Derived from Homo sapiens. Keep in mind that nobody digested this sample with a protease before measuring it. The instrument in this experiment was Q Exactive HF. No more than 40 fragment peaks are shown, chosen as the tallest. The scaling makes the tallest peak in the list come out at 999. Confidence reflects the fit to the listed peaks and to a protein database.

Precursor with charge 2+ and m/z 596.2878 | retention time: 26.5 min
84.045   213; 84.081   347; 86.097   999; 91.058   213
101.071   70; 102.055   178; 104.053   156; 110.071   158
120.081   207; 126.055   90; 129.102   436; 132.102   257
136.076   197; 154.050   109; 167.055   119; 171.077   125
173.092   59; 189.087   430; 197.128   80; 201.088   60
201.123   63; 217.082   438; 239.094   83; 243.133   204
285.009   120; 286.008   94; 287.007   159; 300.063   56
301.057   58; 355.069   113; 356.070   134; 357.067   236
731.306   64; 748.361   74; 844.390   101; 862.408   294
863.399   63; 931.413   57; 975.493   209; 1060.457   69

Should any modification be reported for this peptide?
Negative.

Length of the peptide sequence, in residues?
10 residues in total.

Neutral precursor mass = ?
1190.561 Da = 2 × (m/z − 1.00728).

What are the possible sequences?
SELNERMAEL [firm, 99%]

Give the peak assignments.
86.097 [Imm-L/I] | 217.082 [b2] | 189.087 [a2] | 862.408 [y7] | 132.102 [y1] | 84.045 [Imm-E-H2O] | 975.493 [y8] | 243.133 [y2-H2O] | 102.055 [Imm-E] | 104.053 [Imm-M] | 844.390 [y7-H2O] | 748.361 [y6] | 201.088 [int. AE] | 173.092 [int. AE-CO]

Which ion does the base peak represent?
That peak, m/z 86.097, is Imm-L/I: the immonium ion of leucine or isoleucine.

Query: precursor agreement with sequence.
The calculated m/z comes out at 596.2873, for an error of +0.8 ppm.

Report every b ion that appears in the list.
b2.

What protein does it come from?
Serine/threonine-protein kinase MRCK beta (CDC42BPB, Q9Y5S2), residues 578 to 587.